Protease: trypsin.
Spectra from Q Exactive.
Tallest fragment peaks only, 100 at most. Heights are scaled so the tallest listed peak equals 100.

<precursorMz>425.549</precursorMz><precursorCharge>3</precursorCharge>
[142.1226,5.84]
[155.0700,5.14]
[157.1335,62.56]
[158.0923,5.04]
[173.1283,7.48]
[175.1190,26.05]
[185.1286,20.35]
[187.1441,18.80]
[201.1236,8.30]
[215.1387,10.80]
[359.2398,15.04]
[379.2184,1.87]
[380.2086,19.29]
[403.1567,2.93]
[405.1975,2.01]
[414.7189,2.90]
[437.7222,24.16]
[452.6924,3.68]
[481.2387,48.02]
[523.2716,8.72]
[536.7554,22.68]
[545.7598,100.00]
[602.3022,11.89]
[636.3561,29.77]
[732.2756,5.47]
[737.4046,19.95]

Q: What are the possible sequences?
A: ALESN[+0.9840]REDLAR (very high)

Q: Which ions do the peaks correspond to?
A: a2 (157.1335) | y1-NH3 (158.0923) | y1 (175.1190) | b2 (185.1286) | y3 (359.2398) | y6^2+ (380.2086) | y7^2+ (437.7222) | y8^2+ (481.2387) | y9-H2O^2+ (536.7554) | y9^2+ (545.7598) | y10^2+ (602.3022)

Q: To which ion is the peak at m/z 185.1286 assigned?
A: The ion b2 gives the peak at m/z 185.1286; it corresponds to the first 2 residues (AL), charge 1+.